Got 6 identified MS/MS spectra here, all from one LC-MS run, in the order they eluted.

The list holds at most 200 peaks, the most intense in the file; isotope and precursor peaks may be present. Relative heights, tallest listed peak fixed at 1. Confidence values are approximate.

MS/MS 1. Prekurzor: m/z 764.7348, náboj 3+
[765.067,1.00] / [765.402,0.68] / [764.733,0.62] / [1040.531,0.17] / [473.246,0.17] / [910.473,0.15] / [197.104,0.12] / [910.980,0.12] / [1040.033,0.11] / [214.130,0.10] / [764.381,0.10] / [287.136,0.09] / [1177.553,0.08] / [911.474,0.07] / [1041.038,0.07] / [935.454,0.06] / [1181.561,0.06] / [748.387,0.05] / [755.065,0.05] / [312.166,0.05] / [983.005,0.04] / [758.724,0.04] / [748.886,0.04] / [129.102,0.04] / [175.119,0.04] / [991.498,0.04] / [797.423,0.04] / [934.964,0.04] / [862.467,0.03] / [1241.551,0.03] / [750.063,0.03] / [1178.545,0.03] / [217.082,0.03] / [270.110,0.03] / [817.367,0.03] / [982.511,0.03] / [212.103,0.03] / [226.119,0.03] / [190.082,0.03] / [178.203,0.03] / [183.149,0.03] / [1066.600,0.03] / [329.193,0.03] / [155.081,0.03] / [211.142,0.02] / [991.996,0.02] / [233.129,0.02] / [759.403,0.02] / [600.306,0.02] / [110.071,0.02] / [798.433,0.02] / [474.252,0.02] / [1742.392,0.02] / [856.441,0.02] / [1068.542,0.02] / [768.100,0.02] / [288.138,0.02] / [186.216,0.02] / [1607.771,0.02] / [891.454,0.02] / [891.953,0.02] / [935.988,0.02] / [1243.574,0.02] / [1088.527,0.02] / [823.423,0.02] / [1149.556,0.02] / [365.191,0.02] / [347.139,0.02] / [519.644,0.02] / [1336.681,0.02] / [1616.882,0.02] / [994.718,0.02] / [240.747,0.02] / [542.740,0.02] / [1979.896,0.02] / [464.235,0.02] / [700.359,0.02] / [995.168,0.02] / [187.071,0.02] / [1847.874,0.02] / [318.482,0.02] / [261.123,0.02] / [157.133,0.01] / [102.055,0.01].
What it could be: {"GRPLSASQPSLPQRATGDGSPGR": "fairly high, 90%"}
Formula: C94H158N34O33 | Theoretical neutral mass: 2291.1731 Da
Assigned peaks:
mz,ion
765.067,precursor+++ 13C
765.402,precursor+++ 13C2
764.733,precursor+++
1040.531,y21++ 13C
473.246,y5
910.473,b18++
197.104,b2-NH3
910.980,b18++ 13C
1040.033,y21++
214.130,b2
287.136,internal-ASQ
911.474,b18++ 13C2
1041.038,y21++ 13C2
1181.561,y12-NH3
748.387,y15++
312.166,y3-NH3
758.724,precursor-H2O+++
748.886,y15++ 13C
175.119,y1
991.498,y20++
797.423,b8
934.964,y19++
226.119,internal-QP
183.149,internal-PL-CO
329.193,y3
155.081,internal-PG
211.142,internal-PL
991.996,y20++ 13C
798.433,b8 13C
474.252,y5 13C
288.138,internal-ASQ 13C
891.454,y18++
891.953,y18++ 13C

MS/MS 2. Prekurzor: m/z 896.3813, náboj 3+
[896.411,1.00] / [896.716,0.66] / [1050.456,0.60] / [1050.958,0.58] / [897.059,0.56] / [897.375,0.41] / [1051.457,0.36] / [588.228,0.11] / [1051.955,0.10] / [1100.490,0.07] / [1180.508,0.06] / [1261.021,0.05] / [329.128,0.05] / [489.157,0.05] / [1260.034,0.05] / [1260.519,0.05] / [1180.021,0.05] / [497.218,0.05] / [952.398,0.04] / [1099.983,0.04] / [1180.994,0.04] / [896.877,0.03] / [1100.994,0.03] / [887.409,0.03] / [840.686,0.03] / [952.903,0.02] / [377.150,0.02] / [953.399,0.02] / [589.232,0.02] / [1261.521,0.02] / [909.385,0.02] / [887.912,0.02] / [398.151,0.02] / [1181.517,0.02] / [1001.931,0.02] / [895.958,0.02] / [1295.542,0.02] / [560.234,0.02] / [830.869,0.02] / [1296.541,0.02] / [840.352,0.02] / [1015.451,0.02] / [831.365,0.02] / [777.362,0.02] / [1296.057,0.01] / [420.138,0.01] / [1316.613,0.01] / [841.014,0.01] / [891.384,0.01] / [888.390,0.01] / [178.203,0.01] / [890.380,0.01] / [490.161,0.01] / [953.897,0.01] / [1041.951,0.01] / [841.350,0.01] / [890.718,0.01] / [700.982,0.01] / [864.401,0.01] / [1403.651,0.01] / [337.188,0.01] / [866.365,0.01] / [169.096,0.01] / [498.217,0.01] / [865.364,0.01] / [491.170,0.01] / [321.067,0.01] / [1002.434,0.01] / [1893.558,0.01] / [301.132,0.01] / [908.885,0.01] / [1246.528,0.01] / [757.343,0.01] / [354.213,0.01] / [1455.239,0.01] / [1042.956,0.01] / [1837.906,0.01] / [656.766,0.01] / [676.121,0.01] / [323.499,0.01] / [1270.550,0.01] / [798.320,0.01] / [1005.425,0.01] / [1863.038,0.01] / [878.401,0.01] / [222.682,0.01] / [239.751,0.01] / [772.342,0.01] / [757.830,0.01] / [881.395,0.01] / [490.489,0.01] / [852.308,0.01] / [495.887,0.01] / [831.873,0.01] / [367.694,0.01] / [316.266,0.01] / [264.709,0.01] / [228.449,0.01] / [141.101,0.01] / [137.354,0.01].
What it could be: {"PAC(cam)C(cam)VPVSSC(cam)C(cam)APTSSRQPSYC(cam)R": "fairly high, 90%"}
Formula: C106H171N35O37S5 | Theoretical neutral mass: 2686.1179 Da
Assigned peaks:
mz,ion
1050.456,y18++
1050.958,y18++ 13C
1051.457,y18++ 13C2
588.228,b5
1051.955,y18++ 13C3
1100.490,y19++ 13C
329.128,b3
489.157,b4
1260.034,y21++
952.398,y16++
1099.983,y19++
1100.994,y19++ 13C2
840.686,y21+++ 13C
952.903,y16++ 13C
953.399,y16++ 13C2
589.232,b5 13C
1001.931,y17++
1295.542,y22++
560.234,a5
840.352,y21+++
420.138,internal-C(cam)C(cam)V
841.014,y21+++ 13C2
890.380,precursor-H2O+++
490.161,b4 13C
953.897,y16++ 13C3
1041.951,y18-NH3++
841.350,y21+++ 13C3
890.718,precursor-H2O+++ 13C
169.096,b2
865.364,y14++
321.067,internal-C(cam)C(cam)
1002.434,y17++ 13C
301.132,a3
908.885,y15++
141.101,a2

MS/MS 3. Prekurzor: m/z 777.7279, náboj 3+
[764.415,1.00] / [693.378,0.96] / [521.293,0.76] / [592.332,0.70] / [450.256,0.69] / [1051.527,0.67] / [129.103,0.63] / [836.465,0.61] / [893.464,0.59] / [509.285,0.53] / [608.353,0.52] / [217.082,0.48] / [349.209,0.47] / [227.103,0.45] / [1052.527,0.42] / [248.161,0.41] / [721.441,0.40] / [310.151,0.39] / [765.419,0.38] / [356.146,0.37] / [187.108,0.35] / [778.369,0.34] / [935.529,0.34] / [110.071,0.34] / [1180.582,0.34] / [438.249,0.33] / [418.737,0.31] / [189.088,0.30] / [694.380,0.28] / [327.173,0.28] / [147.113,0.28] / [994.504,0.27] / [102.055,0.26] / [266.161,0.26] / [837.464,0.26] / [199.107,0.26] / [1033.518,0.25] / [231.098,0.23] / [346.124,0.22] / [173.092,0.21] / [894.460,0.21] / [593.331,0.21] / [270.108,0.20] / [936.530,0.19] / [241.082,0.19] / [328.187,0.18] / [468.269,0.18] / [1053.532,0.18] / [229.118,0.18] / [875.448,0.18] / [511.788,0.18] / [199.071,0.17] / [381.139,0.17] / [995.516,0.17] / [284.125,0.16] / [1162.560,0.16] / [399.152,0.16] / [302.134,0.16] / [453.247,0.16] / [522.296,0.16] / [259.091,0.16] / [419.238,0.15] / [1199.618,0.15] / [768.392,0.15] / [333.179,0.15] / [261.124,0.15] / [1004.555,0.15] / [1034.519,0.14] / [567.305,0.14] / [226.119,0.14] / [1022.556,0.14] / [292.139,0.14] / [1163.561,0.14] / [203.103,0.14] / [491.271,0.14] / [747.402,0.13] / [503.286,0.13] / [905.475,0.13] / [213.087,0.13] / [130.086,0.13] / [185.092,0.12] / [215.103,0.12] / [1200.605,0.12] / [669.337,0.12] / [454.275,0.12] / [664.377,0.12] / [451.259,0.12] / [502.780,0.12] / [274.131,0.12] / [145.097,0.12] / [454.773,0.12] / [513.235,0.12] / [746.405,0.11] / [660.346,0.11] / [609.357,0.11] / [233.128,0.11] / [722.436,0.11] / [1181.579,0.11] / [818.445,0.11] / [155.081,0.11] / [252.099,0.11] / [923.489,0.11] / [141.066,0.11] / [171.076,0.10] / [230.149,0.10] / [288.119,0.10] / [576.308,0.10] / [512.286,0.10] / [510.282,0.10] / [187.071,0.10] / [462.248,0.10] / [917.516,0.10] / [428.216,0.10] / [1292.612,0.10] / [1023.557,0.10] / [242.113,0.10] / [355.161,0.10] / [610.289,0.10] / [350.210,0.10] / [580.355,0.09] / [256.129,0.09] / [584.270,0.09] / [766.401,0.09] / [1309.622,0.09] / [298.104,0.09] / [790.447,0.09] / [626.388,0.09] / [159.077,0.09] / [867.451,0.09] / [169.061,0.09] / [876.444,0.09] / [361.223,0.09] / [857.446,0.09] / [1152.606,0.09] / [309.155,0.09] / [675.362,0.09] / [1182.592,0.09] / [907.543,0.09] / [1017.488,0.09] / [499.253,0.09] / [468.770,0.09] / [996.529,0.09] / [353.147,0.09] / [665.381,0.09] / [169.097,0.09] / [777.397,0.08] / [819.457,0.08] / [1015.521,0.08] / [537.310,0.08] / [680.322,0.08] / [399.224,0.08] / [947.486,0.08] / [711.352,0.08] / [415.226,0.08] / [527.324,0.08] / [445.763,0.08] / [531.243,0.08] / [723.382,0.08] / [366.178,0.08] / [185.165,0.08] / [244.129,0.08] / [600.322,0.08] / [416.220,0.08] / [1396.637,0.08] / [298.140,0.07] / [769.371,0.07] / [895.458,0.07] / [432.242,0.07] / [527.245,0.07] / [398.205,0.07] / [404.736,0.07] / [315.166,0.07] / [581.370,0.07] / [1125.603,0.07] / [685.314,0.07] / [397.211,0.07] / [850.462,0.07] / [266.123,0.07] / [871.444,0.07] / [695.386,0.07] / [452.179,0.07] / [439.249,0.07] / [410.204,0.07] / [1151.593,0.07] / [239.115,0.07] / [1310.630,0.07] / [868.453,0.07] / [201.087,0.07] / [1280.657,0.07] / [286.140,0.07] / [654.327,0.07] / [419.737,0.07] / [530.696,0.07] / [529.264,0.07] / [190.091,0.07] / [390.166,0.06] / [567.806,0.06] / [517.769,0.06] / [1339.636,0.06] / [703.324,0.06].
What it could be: {"ATHKAVLDVSEEGTEATAATTTK": "high, 99%"}
Formula: C97H163N27O39 | Theoretical neutral mass: 2330.1601 Da
Assigned peaks:
mz,ion
764.415,y8
693.378,y7
521.293,y5
592.332,y6
450.256,y4
1051.527,y11
129.103,y1-H2O
836.465,b8
893.464,y9
509.285,b5
608.353,b6
217.082,internal-SE
349.209,y3
1052.527,y11 13C
248.161,y2
721.441,b7
310.151,b3
765.419,y8 13C
187.108,internal-VS
935.529,b9
110.071,H immonium
1180.582,y12
438.249,b4
418.737,b8++
189.088,internal-SE-CO
694.380,y7 13C
147.113,y1
994.504,y10
102.055,E immonium
266.161,internal-HK
837.464,b8 13C
1033.518,y11-H2O
231.098,internal-TE
346.124,internal-SEE
173.092,b2
894.460,y9 13C
593.331,y6 13C
270.108,internal-EGT-H2O
936.530,b9 13C
241.082,internal-EE-H2O
328.187,internal-VLD
468.269,b9++
1053.532,y11 13C2
229.118,internal-LD
875.448,y9-H2O
511.788,b10++
199.071,internal-SE-H2O
284.125,internal-DVS-H2O
1162.560,y12-H2O
302.134,internal-DVS
522.296,y5 13C
259.091,internal-EE
419.238,b8++ 13C
1004.555,b10-H2O
1034.519,y11-H2O 13C
567.305,b11-H2O++
226.119,internal-ATA-H2O
1022.556,b10
292.139,b3-H2O
1163.561,y12-H2O 13C
203.103,internal-TT
491.271,b5-H2O
503.286,y5-H2O
213.087,internal-TE-H2O
130.086,y1-NH3
185.092,internal-TT-H2O
215.103,internal-DV
669.337,b13++
451.259,y4 13C
502.780,b10-H2O++
145.097,a2
746.405,y8-H2O
609.357,b6 13C
1181.579,y12 13C
818.445,b8-H2O
155.081,b2-H2O
141.066,internal-GT-H2O
230.149,y2-H2O
288.119,internal-EGT
576.308,b11++
512.286,b10++ 13C
187.071,internal-EG
917.516,b9-H2O
1023.557,b10 13C
350.210,y3 13C
580.355,a6
1309.622,y13
159.077,internal-GT
169.061,internal-EG-H2O
876.444,y9-H2O 13C
361.223,b7++
675.362,y7-H2O
1182.592,y12 13C2
907.543,a9
468.770,b9++ 13C
169.097,internal-VS-H2O
399.224,internal-AVLD
711.352,b14-NH3++
244.129,internal-ATA
1396.637,y14
895.458,y9 13C2
432.242,y4-H2O
315.166,internal-ATAA
695.386,y7 13C2
439.249,b4 13C
239.115,internal-TH
1310.630,y13 13C
201.087,internal-EA
1280.657,b12
419.737,b8++ 13C2
190.091,internal-SE-CO 13C
567.806,b11-H2O++ 13C

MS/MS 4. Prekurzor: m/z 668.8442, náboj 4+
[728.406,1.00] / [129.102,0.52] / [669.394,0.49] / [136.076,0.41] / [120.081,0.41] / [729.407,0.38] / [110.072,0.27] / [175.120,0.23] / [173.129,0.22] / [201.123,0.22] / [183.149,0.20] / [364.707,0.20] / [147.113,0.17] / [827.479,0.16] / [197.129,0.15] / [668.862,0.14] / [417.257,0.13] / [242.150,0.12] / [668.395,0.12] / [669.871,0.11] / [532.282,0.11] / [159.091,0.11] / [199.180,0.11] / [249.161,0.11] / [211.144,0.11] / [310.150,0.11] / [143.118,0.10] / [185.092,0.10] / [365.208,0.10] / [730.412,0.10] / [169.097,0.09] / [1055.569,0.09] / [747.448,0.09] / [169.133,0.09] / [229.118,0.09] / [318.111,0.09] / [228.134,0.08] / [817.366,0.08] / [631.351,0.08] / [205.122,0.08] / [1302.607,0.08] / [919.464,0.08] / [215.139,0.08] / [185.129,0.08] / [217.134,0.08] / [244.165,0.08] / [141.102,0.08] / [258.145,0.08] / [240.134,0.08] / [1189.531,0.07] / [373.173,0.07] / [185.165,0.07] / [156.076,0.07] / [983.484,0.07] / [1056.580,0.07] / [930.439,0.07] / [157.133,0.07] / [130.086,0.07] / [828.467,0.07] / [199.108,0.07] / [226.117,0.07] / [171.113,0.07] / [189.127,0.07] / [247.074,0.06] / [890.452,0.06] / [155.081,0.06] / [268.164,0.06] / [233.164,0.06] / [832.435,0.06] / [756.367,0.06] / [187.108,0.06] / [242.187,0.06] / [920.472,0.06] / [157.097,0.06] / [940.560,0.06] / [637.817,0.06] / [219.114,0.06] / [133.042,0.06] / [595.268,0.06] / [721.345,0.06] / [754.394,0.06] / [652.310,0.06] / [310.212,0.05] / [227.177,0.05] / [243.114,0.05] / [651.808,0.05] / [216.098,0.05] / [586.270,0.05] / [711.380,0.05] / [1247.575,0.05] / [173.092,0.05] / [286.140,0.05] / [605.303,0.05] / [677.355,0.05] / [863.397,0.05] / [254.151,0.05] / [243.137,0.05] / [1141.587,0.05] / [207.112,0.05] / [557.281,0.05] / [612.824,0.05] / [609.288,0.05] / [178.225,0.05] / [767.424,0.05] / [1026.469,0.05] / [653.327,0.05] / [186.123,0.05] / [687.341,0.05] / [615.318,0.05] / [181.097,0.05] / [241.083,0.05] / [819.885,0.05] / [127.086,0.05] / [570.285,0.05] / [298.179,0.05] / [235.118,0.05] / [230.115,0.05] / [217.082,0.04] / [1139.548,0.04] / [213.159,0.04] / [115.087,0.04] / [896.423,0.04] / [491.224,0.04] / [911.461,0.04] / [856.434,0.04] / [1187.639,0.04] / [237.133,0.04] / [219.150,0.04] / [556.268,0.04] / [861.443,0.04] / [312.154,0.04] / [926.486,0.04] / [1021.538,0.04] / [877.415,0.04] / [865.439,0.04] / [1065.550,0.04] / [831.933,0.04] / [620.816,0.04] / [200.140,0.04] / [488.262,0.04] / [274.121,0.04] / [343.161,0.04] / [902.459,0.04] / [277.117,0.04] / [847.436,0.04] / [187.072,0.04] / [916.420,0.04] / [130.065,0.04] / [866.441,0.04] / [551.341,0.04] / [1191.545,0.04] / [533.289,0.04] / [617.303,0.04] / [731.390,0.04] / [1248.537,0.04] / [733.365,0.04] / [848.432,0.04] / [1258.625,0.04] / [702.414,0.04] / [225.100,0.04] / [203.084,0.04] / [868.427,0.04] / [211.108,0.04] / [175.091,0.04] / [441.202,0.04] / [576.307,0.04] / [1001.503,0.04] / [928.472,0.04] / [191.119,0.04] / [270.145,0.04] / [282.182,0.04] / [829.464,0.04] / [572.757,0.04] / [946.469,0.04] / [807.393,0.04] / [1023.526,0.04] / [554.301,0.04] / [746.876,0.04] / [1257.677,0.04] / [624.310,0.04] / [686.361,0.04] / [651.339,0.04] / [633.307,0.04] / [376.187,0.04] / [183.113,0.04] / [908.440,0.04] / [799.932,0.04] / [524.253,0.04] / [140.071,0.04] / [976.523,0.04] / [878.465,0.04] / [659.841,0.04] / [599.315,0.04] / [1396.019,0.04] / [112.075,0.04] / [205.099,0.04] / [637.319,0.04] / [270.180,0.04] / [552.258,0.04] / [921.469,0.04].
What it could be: {"ISGLDPHQQYYIAMDIVPVDNKR": "high, 99%"}
Formula: C119H186N32O36S | Theoretical neutral mass: 2671.3428 Da
Assigned peaks:
mz,ion
728.406,y6
136.076,Y immonium
729.407,y6 13C
110.072,H immonium
175.120,y1
173.129,a2
201.123,b2
364.707,y6++
827.479,y7
417.257,y3
532.282,y4
365.208,y6++ 13C
730.412,y6 13C2
1055.569,y9
318.111,internal-AMD
817.366,internal-PHQQYY
631.351,y5
1302.607,b11
258.145,b3
240.134,b3-H2O
373.173,internal-SGLD
1056.580,y9 13C
940.560,y8
652.310,b11++ 13C
310.212,internal-IVP
651.808,b11++
711.380,y6-NH3
286.140,internal-GLD
677.355,y12-NH3++
570.285,b10++
1139.548,b10
312.154,internal-PVD
620.816,y11-NH3++
533.289,y4 13C
1257.677,y11
183.113,b2-H2O

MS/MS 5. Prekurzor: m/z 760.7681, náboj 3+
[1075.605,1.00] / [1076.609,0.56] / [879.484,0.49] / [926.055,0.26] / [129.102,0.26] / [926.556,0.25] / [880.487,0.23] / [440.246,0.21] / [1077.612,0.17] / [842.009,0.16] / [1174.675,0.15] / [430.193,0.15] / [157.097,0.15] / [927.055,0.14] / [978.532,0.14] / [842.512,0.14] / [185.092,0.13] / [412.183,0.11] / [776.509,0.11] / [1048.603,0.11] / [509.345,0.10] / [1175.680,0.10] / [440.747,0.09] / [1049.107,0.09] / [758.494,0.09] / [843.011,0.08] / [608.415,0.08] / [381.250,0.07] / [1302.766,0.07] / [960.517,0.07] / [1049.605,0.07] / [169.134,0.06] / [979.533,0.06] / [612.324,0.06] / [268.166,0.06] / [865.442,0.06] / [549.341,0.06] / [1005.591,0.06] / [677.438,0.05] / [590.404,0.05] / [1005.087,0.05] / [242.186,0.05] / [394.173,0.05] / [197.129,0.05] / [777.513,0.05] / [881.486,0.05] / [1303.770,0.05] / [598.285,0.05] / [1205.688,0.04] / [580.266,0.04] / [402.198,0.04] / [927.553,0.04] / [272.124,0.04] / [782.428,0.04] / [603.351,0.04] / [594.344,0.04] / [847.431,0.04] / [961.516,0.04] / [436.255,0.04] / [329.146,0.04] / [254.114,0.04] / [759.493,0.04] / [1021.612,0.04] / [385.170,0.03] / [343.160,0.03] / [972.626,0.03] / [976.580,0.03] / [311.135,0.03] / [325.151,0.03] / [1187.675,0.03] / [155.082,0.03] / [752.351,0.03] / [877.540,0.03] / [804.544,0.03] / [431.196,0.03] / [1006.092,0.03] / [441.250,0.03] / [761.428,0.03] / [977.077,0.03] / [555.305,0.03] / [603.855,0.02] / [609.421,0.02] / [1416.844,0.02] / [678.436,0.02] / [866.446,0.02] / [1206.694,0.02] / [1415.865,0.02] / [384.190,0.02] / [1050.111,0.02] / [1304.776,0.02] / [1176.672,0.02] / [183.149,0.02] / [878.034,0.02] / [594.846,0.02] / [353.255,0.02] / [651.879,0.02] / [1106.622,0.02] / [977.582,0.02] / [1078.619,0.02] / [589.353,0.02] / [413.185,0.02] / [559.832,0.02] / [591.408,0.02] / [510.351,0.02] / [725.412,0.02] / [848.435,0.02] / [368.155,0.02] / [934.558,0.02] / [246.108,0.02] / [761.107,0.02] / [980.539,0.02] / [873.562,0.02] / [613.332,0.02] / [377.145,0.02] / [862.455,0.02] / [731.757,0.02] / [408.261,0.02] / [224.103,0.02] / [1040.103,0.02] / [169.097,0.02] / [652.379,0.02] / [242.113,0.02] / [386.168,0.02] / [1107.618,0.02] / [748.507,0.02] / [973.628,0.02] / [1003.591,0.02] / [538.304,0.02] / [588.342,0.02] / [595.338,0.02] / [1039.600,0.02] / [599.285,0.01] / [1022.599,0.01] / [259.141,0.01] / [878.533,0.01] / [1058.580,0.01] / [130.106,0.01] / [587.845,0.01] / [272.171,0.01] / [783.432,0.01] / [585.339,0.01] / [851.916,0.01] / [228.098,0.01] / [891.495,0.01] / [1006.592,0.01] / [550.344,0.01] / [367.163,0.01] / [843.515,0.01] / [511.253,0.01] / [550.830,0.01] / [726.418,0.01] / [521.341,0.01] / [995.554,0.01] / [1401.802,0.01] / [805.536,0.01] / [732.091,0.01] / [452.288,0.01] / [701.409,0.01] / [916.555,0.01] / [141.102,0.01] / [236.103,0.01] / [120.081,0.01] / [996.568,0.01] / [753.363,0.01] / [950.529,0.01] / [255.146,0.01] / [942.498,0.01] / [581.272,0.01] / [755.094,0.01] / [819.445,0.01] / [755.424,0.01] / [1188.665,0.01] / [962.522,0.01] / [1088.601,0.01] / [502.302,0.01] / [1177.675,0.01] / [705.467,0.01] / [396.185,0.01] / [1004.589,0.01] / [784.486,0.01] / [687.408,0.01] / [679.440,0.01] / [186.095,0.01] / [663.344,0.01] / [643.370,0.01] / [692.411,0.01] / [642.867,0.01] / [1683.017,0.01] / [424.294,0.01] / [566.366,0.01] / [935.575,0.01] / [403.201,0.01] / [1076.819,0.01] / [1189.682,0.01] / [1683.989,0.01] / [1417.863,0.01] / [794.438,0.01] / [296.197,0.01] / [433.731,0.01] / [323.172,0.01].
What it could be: {"SPSGTPAPGLLKVPVPGLGPWPR": "high, 99%"}
Formula: C107H170N28O27 | Theoretical neutral mass: 2279.2790 Da
Assigned peaks:
mz,ion
1075.605,y10
1076.609,y10 13C
879.484,y8
926.055,y18++
926.556,y18++ 13C
880.487,y8 13C
440.246,y8++
1077.612,y10 13C2
842.009,y16++
1174.675,y11
430.193,b5
157.097,a2
927.055,y18++ 13C2
978.532,b11
842.512,y16++ 13C
185.092,b2
412.183,b5-H2O
1048.603,y21++
509.345,internal-PGLLK
1175.680,y11 13C
440.747,y8++ 13C
1049.107,y21++ 13C
843.011,y16++ 13C2
608.415,internal-PGLLKV
381.250,internal-PGLL
960.517,b11-H2O
1049.605,y21++ 13C2
169.134,internal-VP-CO
979.533,b11 13C
612.324,y5
268.166,internal-PGL
865.442,b10
549.341,internal-PAPGLL
1005.591,y20++ 13C
1005.087,y20++
242.186,internal-LK
197.129,internal-VP
881.486,y8 13C2
598.285,b7
1205.688,b13
580.266,b7-H2O
402.198,a5
927.553,y18++ 13C3
272.124,b3
782.428,y7
603.351,b13++
594.344,b13-H2O++
847.431,b10-H2O
961.516,b11-H2O 13C
436.255,internal-PAPGL
329.146,b4
254.114,b3-H2O
343.160,internal-PSGT
976.580,y19++
311.135,b4-H2O
1187.675,b13-H2O
155.082,internal-PG
752.351,b9
431.196,b5 13C
1006.092,y20++ 13C2
441.250,y8++ 13C2
977.077,y19++ 13C
555.305,y4
603.855,b13++ 13C
609.421,internal-PGLLKV 13C
866.446,b10 13C
1206.694,b13 13C
1415.865,y13
1050.111,y21++ 13C3
594.846,b13-H2O++ 13C
651.879,b14++
1106.622,b12
977.582,y19++ 13C2
1078.619,y10 13C3
413.185,b5-H2O 13C
510.351,internal-PGLLK 13C
725.412,y6
848.435,b10-H2O 13C
246.108,internal-SGT
980.539,b11 13C2
613.332,y5 13C
862.455,y8-NH3
731.757,y22+++
224.103,internal-PSG-H2O
1040.103,y21-H2O++ 13C
169.097,internal-PA
652.379,b14++ 13C
242.113,internal-PSG
1107.618,b12 13C
538.304,y10++
588.342,y11++ 13C
1039.600,y21-H2O++
599.285,b7 13C
1058.580,y10-NH3
587.845,y11++
272.171,y2
783.432,y7 13C
228.098,internal-SGT-H2O
1006.592,y20++ 13C3
550.344,internal-PAPGLL 13C
843.515,y16++ 13C3
511.253,internal-PSGTPA
726.418,y6 13C
1401.802,b15
732.091,y22+++ 13C
701.409,b15++
141.102,internal-PA-CO
950.529,a11
255.146,y2-NH3
581.272,b7-H2O 13C
755.094,precursor-NH3+++
755.424,precursor-NH3+++ 13C
962.522,b11-H2O 13C2
1088.601,b12-H2O
186.095,b2 13C
643.370,b14-NH3++
692.411,b15-H2O++
642.867,b14-H2O++
1683.017,y16
424.294,internal-KVPV
403.201,a5 13C
296.197,internal-VPV
323.172,internal-PAPG

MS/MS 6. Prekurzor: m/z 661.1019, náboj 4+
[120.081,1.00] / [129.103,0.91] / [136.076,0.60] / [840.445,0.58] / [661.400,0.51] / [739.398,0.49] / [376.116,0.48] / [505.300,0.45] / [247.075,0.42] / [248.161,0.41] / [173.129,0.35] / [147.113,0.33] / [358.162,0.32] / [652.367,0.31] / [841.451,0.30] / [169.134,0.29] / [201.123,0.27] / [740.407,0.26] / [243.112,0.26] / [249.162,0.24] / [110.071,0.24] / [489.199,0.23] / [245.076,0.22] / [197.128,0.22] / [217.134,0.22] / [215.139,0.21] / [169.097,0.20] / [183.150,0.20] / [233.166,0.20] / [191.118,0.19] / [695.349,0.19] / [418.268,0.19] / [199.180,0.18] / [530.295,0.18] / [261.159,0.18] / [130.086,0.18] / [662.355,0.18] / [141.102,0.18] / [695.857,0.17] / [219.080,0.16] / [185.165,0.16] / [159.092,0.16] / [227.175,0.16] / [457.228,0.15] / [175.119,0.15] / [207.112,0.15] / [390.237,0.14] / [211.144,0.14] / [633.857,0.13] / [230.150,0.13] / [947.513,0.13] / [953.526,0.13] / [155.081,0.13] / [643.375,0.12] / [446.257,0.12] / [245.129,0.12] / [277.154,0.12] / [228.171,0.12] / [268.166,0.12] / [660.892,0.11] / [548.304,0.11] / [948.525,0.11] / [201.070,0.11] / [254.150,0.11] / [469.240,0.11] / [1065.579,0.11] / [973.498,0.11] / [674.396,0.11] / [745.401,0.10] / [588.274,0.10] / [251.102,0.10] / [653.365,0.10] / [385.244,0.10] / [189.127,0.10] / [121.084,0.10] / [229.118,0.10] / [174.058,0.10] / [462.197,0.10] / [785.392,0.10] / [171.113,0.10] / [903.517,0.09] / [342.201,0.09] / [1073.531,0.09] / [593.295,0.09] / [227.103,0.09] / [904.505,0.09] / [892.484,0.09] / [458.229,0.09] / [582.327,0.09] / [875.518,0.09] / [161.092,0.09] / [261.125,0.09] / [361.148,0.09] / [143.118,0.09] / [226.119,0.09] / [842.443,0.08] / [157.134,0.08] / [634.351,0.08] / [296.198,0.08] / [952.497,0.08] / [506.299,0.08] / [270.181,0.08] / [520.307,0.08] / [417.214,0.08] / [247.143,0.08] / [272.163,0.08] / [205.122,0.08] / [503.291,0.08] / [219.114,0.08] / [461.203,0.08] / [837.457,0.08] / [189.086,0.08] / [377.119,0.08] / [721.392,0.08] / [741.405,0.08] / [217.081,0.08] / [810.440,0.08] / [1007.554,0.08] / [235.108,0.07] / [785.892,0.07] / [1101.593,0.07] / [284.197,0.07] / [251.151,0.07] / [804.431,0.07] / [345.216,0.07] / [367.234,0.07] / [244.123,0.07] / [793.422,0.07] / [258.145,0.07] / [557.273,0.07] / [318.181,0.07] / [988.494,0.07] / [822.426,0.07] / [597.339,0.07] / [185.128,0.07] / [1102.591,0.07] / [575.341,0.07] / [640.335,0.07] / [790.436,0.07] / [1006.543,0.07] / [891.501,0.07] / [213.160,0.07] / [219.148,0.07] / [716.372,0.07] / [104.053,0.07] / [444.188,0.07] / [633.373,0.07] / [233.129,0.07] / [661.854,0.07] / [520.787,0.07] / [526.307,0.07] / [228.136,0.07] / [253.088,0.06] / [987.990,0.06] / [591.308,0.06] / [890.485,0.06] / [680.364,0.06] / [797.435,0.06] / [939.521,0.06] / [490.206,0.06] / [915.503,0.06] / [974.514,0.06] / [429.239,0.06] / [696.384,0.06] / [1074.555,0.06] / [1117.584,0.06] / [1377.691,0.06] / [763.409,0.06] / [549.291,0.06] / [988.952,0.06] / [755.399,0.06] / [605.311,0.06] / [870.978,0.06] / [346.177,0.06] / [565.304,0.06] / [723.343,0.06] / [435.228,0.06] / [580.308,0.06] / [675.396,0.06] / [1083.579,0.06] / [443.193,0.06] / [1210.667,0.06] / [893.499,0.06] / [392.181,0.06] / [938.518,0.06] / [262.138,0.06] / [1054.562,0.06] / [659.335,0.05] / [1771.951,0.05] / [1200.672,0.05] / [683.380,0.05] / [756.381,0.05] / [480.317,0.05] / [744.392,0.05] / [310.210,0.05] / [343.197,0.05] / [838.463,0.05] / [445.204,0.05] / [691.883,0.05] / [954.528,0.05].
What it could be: {"MDELVKPENKILDYLTSFSGITK": "high, 99%"}
Formula: C119H193N27O38S | Theoretical neutral mass: 2640.3721 Da
Assigned peaks:
mz,ion
120.081,F immonium
129.103,y1-H2O
136.076,Y immonium
840.445,y8
739.398,y7
376.116,b3
505.300,y5
247.075,b2
248.161,y2
147.113,y1
358.162,internal-DEL
652.367,y6
841.451,y8 13C
201.123,y4-NH3++
740.407,y7 13C
489.199,b4
418.268,y4
130.086,y1-NH3
219.080,a2
457.228,internal-DELV
230.150,y2-H2O
953.526,y9
469.240,internal-KPEN
588.274,b5
653.365,y6 13C
121.084,F immonium 13C
342.201,internal-ELV
892.484,b15-H2O++
458.229,internal-DELV 13C
582.327,internal-PENKI
506.299,y5 13C
837.457,y22+++
377.119,b3 13C
721.392,y7-H2O
741.405,y7 13C2
258.145,internal-SGI
822.426,y8-H2O
640.335,b11-H2O++
716.372,b6
104.053,M immonium
490.206,b4 13C
763.409,b13++
392.181,internal-LDY
954.528,y9 13C

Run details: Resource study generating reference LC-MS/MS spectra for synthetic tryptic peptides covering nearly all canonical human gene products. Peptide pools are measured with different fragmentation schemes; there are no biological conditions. Experimental condition: run type: standard. Fragmentation used: HCD. Origin: chemical peptide synthesis.